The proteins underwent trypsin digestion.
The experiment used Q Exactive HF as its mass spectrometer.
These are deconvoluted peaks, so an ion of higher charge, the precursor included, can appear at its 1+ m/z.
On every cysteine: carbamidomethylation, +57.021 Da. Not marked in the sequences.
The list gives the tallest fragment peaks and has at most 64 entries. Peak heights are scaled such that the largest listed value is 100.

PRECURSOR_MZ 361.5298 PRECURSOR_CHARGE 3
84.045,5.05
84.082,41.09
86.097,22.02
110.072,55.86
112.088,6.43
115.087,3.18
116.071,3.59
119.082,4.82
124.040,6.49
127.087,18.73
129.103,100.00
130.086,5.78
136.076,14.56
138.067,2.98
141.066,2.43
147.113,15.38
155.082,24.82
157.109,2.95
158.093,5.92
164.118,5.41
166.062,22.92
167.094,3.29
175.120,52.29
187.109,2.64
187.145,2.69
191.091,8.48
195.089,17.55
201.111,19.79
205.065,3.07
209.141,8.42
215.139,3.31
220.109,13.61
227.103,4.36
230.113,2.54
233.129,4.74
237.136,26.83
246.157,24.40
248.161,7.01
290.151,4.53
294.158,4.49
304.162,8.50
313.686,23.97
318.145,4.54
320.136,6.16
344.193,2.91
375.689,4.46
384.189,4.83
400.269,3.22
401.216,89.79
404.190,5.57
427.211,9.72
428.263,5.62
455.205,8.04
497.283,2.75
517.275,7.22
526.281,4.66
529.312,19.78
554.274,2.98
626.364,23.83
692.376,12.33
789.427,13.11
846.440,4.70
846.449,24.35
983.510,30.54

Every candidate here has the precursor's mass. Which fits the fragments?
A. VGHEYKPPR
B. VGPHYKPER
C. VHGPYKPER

Choice C, VHGPYKPER.

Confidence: secure
Peak assignments:
84.045,immonium E-H2O
84.082,immonium K-NH3
110.072,immonium H
112.088,immonium R-NH3
127.087,GP-CO internal
136.076,immonium Y
155.082,GP internal
157.109,y1-H2O
158.093,y1-NH3
167.094,HG-CO internal
175.120,y1
195.089,HG internal
201.111,y3²⁺
209.141,a2
227.103,PE internal
237.136,b2
294.158,b3
304.162,y2
318.145,GPY internal
384.189,y3-NH3
401.216,y3
455.205,HGPY internal
526.281,a5
529.312,y4
554.274,b5
692.376,y5
789.427,y6
846.449,y7
983.510,y8